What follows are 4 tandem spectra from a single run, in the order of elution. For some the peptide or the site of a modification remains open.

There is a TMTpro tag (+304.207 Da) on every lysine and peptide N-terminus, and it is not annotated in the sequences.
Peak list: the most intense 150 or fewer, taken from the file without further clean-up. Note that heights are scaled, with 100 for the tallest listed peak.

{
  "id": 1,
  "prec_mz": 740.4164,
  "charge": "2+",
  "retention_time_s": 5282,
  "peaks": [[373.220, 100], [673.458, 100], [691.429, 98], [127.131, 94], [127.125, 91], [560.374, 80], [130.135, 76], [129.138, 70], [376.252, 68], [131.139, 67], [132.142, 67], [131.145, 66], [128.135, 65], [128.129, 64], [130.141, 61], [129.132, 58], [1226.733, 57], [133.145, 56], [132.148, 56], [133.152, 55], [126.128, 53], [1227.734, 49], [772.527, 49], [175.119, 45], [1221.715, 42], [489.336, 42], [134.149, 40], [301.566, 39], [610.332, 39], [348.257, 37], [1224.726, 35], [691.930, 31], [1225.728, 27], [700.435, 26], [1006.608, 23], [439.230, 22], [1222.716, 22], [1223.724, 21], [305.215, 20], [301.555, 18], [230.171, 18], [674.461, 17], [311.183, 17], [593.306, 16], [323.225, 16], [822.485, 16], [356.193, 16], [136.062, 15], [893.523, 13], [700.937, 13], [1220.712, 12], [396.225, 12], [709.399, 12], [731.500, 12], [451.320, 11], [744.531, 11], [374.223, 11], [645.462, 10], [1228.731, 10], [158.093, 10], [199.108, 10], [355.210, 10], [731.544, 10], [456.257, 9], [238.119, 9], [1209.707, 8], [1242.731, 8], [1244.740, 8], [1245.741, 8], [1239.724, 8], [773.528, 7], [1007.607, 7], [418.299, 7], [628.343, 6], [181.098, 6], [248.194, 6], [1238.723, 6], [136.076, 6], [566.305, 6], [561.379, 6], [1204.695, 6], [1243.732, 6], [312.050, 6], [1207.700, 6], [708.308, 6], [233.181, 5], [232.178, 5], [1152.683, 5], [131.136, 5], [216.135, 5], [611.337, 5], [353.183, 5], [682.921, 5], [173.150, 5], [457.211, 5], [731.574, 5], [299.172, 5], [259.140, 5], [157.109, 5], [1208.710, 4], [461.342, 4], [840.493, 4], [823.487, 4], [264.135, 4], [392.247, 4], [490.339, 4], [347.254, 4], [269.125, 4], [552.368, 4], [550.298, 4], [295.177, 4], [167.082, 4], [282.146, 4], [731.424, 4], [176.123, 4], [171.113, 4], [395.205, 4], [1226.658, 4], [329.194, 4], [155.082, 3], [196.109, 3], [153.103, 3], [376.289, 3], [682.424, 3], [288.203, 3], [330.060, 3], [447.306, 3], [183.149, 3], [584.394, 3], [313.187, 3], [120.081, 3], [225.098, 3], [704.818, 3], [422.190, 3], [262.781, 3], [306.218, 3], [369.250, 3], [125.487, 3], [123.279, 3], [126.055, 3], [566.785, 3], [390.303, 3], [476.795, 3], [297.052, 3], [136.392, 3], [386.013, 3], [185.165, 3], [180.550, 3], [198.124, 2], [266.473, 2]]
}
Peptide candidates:
#1 ALALVPGT(+79.97)PTR | 99%
Intensity explained: 71%
Identified fragments: y(3) 373.220, b(4) 673.458, precursor-H3PO4++ 691.429, tag reporter 127.131, tag reporter 127.125, b(3) 560.374, tag reporter 130.135, tag reporter 129.138, b(1) 376.252, tag reporter 131.139, tag reporter 132.142, tag reporter 131.145, tag reporter 128.135, tag reporter 128.129, tag reporter 130.141, tag reporter 129.132, tag reporter 133.145, tag reporter 132.148, tag reporter 133.152, tag reporter 126.128, b(5) 772.527, y(1) 175.119, b(2) 489.336, tag reporter 134.149, y(6)-H3PO4 610.332, a(1) 348.257, precursor-H3PO4++ M+1 691.930, y(10)-H3PO4 1006.608, cleaved tag 305.215, b(4) M+1 674.461, y(8)-H3PO4 822.485, y(3)-NH3 356.193, y(9)-H3PO4 893.523, y(7)-H3PO4 709.399, a(5) 744.531, y(3) M+1 374.223, a(4) 645.462, y(1)-NH3 158.093, PT internal 199.108, y(3)-H2O 355.210, y(4)-H3PO4 456.257, b(5) M+1 773.528, y(10)-H3PO4 M+1 1007.607, PT-H2O internal 181.098, b(3) M+1 561.379, y(6) 708.308, tag reporter 131.136, y(6)-H3PO4 M+1 611.337, y(2)-NH3 259.140, y(1)-H2O 157.109, a(2) 461.342, y(8)-H3PO4 M+1 823.487, b(2) M+1 490.339, y(1) M+1 176.123, PT-CO internal 171.113, PG internal 155.082, cleaved tag M+1 306.218

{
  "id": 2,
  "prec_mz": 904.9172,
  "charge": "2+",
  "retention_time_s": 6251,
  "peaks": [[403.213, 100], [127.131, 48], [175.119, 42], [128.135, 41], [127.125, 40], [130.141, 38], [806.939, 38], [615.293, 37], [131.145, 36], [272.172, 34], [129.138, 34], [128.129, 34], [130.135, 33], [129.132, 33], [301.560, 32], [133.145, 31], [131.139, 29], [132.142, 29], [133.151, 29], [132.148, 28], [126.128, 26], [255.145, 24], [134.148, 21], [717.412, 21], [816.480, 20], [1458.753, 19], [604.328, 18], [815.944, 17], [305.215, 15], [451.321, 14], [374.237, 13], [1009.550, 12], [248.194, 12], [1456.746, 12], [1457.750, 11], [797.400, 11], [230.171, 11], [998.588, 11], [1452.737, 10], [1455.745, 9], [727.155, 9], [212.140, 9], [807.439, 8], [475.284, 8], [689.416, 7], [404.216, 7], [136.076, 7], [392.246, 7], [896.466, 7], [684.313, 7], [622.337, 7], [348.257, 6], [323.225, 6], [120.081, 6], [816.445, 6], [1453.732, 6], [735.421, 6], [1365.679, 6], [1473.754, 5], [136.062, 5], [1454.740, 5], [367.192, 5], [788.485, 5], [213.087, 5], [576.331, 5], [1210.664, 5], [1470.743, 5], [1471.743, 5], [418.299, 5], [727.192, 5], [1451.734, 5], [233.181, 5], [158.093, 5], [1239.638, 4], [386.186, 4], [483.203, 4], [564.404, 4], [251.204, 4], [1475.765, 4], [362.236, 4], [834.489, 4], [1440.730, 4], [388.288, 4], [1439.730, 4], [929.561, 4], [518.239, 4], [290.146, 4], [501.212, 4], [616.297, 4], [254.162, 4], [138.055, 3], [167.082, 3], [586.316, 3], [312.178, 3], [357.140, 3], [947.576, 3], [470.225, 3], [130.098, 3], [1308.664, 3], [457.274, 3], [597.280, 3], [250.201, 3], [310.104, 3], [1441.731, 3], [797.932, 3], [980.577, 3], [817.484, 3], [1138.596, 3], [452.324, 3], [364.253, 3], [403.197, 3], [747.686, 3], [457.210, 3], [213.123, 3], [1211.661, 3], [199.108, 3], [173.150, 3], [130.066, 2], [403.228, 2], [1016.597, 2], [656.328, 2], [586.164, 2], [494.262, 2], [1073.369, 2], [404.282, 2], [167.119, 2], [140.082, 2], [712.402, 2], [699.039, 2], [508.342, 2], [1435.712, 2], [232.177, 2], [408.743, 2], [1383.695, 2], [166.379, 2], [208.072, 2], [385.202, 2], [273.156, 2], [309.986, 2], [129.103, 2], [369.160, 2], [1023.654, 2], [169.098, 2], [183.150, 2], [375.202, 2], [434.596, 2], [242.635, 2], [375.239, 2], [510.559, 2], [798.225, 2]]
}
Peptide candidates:
#1 S(+79.97)TELVLS(+79.97)PDMPR | 80%
#2 ST(+79.97)ELVLS(+79.97)PDMPR | 20%
The site of the modification is ambiguous.
Identified fragments (first sequence): y(3) 403.213, tag reporter 127.131, y(1) 175.119, tag reporter 128.135, tag reporter 127.125, tag reporter 130.141, y(5) 615.293, tag reporter 131.145, y(2) 272.172, tag reporter 129.138, tag reporter 128.129, tag reporter 130.135, tag reporter 129.132, tag reporter 133.145, tag reporter 131.139, tag reporter 132.142, tag reporter 133.151, tag reporter 132.148, tag reporter 126.128, y(2)-NH3 255.145, tag reporter 134.148, b(4)-H3PO4 717.412, b(5)-H3PO4 816.480, b(3)-H3PO4 604.328, cleaved tag 305.215, y(9)-H3PO4 1009.550, y(7)-H3PO4 797.400, b(2)-H3PO4 475.284, y(3) M+1 404.216, y(8)-H3PO4 896.466, y(6)-H3PO4 684.313, PD internal 213.087, y(1)-NH3 158.093, y(11)-H3PO4 1239.638, y(3)-NH3 386.186, b(6)-H3PO4 929.561, y(4) 518.239, y(4)-NH3 501.212, y(5) M+1 616.297, y(2)-H2O 254.162, y(5)-H2O 597.280, b(5)-H3PO4 M+1 817.484, y(10)-H3PO4 1138.596, y(3)-H2O 385.202

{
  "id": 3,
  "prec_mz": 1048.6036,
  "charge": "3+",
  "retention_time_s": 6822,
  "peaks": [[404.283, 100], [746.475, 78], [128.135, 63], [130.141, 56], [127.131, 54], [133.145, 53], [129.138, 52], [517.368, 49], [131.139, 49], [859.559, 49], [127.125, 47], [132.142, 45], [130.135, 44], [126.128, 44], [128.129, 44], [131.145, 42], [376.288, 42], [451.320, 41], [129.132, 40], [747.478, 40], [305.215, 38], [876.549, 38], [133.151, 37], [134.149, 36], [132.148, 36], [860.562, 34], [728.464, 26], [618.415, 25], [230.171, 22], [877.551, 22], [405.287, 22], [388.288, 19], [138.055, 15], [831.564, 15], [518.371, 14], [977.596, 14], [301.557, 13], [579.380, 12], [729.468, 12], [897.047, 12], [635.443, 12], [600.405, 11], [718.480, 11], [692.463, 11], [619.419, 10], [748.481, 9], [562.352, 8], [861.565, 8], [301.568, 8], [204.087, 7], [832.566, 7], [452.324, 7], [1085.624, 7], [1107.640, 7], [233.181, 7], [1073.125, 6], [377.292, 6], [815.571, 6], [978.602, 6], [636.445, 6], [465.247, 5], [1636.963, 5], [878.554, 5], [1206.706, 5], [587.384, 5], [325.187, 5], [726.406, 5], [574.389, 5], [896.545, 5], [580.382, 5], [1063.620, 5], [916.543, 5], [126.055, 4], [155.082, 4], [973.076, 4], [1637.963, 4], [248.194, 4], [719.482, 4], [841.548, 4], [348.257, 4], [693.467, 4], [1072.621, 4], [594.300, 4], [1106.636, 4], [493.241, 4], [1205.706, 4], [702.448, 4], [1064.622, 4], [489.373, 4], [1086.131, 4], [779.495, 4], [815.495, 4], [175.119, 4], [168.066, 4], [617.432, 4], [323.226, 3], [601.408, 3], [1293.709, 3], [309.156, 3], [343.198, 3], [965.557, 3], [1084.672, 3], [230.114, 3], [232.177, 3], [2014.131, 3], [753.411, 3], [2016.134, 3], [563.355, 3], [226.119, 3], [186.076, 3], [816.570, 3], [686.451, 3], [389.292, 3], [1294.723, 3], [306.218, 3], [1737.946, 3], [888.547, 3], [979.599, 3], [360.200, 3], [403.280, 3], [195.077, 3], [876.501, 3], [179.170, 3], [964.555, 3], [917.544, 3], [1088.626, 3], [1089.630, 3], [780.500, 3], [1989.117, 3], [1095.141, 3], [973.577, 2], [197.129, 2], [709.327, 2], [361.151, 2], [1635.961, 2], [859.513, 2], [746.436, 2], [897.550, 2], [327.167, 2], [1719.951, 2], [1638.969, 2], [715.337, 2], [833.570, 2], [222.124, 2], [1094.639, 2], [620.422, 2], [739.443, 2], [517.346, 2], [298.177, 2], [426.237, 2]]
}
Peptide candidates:
#1 VITQIPGATS(+79.97)PGKVETPSLQK | 65%
#2 VITQIPGAT(+79.97)SPGKVETPSLQK | 30%
The site of the modification is ambiguous.
Identified fragments (first sequence): b(1) 404.283, b(4) 746.475, tag reporter 128.135, tag reporter 130.141, tag reporter 127.131, tag reporter 133.145, tag reporter 129.138, b(2) 517.368, tag reporter 131.139, b(5) 859.559, tag reporter 127.125, tag reporter 132.142, tag reporter 130.135, tag reporter 126.128, tag reporter 128.129, tag reporter 131.145, a(1) 376.288, y(1) 451.320, tag reporter 129.132, b(4) M+1 747.478, cleaved tag 305.215, y(5) 876.549, tag reporter 133.151, tag reporter 134.149, tag reporter 132.148, b(5) M+1 860.562, b(4)-H2O 728.464, b(3) 618.415, y(5) M+1 877.551, b(1) M+1 405.287, a(5) 831.564, b(2) M+1 518.371, y(6) 977.596, y(2) 579.380, b(4)-H2O M+1 729.468, b(3)-H2O 600.405, a(4) 718.480, y(3) 692.463, b(3) M+1 619.419, b(4) M+2 748.481, y(2)-NH3 562.352, b(5) M+2 861.565, a(5) M+1 832.566, y(1) M+1 452.324, a(1) M+1 377.292, y(6) M+1 978.602, y(5) M+2 878.554, y(8) M+1 1206.706, PGK internal 587.384, ITQ-H2O internal 325.187, y(11)++ 896.545, y(2) M+1 580.382, PGKVET internal 916.543, PG internal 155.082, a(4) M+1 719.482, b(5)-H2O 841.548, y(3) M+1 693.467, y(7) 1106.636, y(8) 1205.706, a(2) 489.373, y(4) 779.495, PGKVE internal 815.495, b(3)-H2O M+1 601.408, ITQ internal 343.198, b(8) 1084.672, TQ internal 230.114, y(2)-NH3 M+1 563.355, PGA internal 226.119, PGKV internal 686.451, cleaved tag M+1 306.218, y(6) M+2 979.599, PGKVET internal M+1 917.544, y(7)-H2O 1088.626, y(7)-H2O M+1 1089.630, y(4) M+1 780.500, PGAT internal 327.167, a(5) M+2 833.570, b(3) M+2 620.422, PSL internal 298.177, PSLQ internal 426.237

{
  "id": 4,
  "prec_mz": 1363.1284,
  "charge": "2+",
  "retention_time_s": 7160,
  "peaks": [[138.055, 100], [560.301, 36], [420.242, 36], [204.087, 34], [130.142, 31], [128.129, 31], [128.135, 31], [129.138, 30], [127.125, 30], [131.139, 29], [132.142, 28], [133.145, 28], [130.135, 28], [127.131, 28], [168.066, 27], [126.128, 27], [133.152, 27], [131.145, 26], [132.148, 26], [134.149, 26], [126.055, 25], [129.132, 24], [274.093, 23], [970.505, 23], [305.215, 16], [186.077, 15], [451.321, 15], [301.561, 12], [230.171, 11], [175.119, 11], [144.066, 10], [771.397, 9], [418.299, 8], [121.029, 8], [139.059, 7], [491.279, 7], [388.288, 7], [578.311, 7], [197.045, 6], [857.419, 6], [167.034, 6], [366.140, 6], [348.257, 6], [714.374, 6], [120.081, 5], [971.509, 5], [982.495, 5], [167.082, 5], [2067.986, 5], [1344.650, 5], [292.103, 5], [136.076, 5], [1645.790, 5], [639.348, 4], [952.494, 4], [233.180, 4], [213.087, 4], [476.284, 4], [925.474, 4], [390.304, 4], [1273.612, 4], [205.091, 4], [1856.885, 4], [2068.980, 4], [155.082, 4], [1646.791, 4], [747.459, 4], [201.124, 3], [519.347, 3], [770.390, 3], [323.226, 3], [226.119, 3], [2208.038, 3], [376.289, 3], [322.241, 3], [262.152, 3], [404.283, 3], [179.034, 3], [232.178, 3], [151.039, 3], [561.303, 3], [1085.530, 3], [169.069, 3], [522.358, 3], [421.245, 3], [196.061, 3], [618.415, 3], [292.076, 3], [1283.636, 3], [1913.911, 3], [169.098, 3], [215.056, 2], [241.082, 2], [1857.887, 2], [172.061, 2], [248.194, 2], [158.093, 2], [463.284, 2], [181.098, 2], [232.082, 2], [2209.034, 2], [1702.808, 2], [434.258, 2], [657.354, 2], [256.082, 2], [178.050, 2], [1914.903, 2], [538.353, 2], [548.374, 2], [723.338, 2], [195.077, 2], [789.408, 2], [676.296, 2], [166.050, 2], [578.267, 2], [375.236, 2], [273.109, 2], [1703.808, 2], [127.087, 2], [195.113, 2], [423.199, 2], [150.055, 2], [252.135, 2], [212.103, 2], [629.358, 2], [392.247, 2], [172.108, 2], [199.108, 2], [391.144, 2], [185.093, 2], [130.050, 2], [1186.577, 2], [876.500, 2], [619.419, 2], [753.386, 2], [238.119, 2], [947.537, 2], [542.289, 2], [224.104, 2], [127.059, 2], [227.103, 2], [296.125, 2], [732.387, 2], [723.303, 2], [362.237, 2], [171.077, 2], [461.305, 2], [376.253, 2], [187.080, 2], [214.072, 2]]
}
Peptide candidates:
#1 DAS(+79.97)PGGPGGPGFASTDISMYTLSR | 99%
Intensity explained: 59%
Identified fragments: b(3)-H3PO4 560.301, b(1) 420.242, tag reporter 130.142, tag reporter 128.129, tag reporter 128.135, tag reporter 129.138, tag reporter 127.125, tag reporter 131.139, tag reporter 132.142, tag reporter 133.145, tag reporter 130.135, tag reporter 127.131, tag reporter 126.128, tag reporter 133.152, tag reporter 131.145, tag reporter 132.148, tag reporter 134.149, tag reporter 129.132, y(8) 970.505, cleaved tag 305.215, y(1) 175.119, b(6)-H3PO4 771.397, b(2) 491.279, y(7) 857.419, b(5)-H3PO4 714.374, Imm-F 120.081, y(8) M+1 971.509, b(9)-H3PO4 982.495, y(21) 2067.986, y(12) 1344.650, Imm-Y 136.076, y(15) 1645.790, y(5) 639.348, y(8)-H2O 952.494, y(4) 476.284, b(8)-H3PO4 925.474, y(11) 1273.612, y(18) 1856.885, y(21) M+1 2068.980, y(15) M+1 1646.791, y(6) 770.390, y(23)-H3PO4 2208.038, y(2) 262.152, b(3)-H3PO4 M+1 561.303, y(9) 1085.530, b(1) M+1 421.245, b(12)-H3PO4 1283.636, y(19) 1913.911, y(18) M+1 1857.887, y(1)-NH3 158.093, a(2) 463.284, y(23)-H3PO4 M+1 2209.034, y(16) 1702.808, b(4)-H3PO4 657.354, y(19) M+1 1914.903, y(3) 375.236, y(16) M+1 1703.808, PGGPGG internal 423.199, PGG internal 212.103, a(1) 392.247, y(10) 1186.577

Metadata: Taxon: Mus musculus. Conditions of this sample: material: brain. The proteins had been digested by trypsin. The instrument in this experiment was Q Exactive HF; ions were fragmented by HCD.